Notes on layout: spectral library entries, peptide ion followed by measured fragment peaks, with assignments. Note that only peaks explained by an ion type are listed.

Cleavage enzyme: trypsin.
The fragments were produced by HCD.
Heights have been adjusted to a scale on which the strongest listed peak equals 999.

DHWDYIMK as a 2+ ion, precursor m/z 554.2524
129.103[999] y1-H2O
130.086[526] y1-NH3
136.076[613] Imm-Y
147.113[725] y1
225.099[220] a2
253.094[657] b2
278.153[325] y2
439.174[100] b3
465.179[141] WDY internal
669.332[88] y5
717.266[280] b5
830.358[122] b6
855.407[207] y6
Posterior probability: 99%

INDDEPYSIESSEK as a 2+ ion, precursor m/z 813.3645
228.135[236] b2
230.077[164] ND internal
231.062[47] DD internal
245.076[52] DE internal
343.164[89] b3
345.106[102] NDD internal
363.193[58] y3
450.221[144] y4
458.185[68] b4
474.147[100] NDDE internal
579.263[234] y5
587.229[49] b5
692.347[86] y6
779.383[237] y7
942.458[81] y8
1039.495[999] y9
1150.539[75] y10-H2O
1168.535[92] y10
1283.565[137] y11
1398.591[283] y12
Posterior probability: 99%